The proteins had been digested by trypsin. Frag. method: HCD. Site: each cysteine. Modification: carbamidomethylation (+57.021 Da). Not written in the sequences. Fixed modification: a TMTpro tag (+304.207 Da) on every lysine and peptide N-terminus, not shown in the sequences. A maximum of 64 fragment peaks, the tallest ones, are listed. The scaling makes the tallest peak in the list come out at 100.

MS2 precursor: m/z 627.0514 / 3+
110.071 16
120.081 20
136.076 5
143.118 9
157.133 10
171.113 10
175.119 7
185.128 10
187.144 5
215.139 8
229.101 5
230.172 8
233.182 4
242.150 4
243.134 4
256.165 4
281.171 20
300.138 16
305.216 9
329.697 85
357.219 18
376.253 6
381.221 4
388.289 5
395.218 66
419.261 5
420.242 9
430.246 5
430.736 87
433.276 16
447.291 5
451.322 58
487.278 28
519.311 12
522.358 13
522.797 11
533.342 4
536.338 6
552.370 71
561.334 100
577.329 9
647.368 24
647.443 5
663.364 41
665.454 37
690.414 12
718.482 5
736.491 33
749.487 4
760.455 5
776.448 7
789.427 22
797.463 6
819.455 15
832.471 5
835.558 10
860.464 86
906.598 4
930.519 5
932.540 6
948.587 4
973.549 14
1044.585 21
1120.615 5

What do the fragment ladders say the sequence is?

The 3+ precursor ion, m/z 627.0514, has neutral mass 1878.132 Da.

In the y series, reading runs from the C-terminus and begins at water plus a proton (19.018):
y1 451.322: +432.304 = K(+304.21)
y2 552.370: +101.048 = T
y3 665.454: +113.084 = L/I
y4 736.491: +71.037 = A
y5 835.558: +99.067 = V
y6 906.598: +71.040 = A
How far from the last y ion to MH+? 972.54 = residues not identified by this step

b ladder, starting at 1.007 for a proton, read from the N-terminus:
b1 433.276: +432.269 = Q with the terminal +304.21
b2 561.334: +128.058 = Q
b4 789.427: +228.093 = perhaps D + L/I, or E + V, or M + P, or N + N (order unknown)
b5 860.464: +71.037 = A
b6 973.549: +113.085 = L/I
b7 1044.585: +71.036 = A

Reading, N- to C-terminus: QQ{228.093}ALAVALTK (unresolved stretches are given as masses). I and L are not distinguished.

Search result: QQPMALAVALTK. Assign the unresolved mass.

228.093: PM, 228.093 by calculation
The peptide's calculated mass is 1878.126 Da.

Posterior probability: 0.99
Assignments:
143.118 → int AV-CO
157.133 → int AL-CO
171.113 → int AV
185.128 → int AL
187.144 → int LT-CO
215.139 → int LT
229.101 → int PM
242.150 → int AVA
256.165 → int ALA
300.138 → int PMA
305.216 → tag ion
433.276 → b1
451.322 → y1
533.342 → a2
552.370 → y2
561.334 → b2
647.443 → y3-H2O
665.454 → y3
718.482 → y4-H2O
736.491 → y4
789.427 → b4
832.471 → a5
835.558 → y5
860.464 → b5
906.598 → y6
973.549 → b6
1044.585 → b7